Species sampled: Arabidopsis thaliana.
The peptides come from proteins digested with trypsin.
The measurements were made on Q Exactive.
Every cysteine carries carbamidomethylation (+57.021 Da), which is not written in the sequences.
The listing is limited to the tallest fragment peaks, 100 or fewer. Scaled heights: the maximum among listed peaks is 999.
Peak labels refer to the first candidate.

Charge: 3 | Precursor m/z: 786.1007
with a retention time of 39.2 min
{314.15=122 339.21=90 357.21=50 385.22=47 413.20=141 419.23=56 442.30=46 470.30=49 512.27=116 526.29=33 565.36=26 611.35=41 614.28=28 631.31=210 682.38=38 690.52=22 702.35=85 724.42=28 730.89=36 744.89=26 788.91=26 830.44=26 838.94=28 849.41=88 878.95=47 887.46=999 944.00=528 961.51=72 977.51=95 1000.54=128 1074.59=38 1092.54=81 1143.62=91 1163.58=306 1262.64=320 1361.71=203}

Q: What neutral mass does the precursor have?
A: Subtract 1.00728 from the m/z and multiply the result by 3: 2355.280 Da.

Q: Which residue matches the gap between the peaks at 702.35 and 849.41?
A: Here the gap is 147.06, a match for phenylalanine (F) with its residue mass of 147.07.

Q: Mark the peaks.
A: 887.46 y17++, 944.00 y18++, 1262.64 y12+, 1163.58 y11+, 631.31 y6+, 1361.71 y13+, 413.20 internal PTDV, 1000.54 y19++, 512.27 internal PTDVV, 977.51 y9+, 849.41 y8+, 702.35 y7+, 1092.54 y10+, 419.23 y4+, 470.30 b5+, 878.95 y17-NH3++, 611.35 internal PTDVVV, 730.89 y14++, 614.28 y6-NH3+, 838.94 y16++

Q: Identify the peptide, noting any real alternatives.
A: {"GVSLLLPTDVVVADKFAPDANSK": "99%"}

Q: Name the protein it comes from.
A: Phosphoglycerate kinase 1, chloroplastic (PGK1, Q9LD57), residues 337 to 359.

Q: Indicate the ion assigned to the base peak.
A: It is y17++ at m/z 887.46: the last 17 residues (PTDVVVADKFAPDANSK), charge 2+.